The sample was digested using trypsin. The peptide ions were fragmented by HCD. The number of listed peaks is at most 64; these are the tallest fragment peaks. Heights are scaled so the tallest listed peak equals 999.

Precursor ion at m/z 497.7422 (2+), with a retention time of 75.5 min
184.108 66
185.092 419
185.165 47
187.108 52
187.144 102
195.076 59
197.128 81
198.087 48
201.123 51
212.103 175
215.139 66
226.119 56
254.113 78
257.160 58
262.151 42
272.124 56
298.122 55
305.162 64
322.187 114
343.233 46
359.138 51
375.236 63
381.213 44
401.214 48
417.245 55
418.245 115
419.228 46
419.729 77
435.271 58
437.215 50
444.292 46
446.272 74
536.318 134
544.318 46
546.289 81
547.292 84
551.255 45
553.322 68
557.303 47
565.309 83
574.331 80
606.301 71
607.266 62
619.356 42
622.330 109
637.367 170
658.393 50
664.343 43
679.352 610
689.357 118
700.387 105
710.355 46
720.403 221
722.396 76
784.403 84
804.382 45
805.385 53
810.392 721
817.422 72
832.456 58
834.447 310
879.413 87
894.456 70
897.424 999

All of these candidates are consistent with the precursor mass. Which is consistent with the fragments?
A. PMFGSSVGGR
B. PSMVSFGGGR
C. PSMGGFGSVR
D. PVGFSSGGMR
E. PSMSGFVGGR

Candidate C.

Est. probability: 99%
Explained peaks:
185.092,b2
187.108,internal-SV
257.160,y2-NH3
298.122,b3-H2O
401.214,y4-NH3
418.245,y4
565.309,y5
622.330,y6
679.352,y7
810.392,y8
879.413,y9-H2O
897.424,y9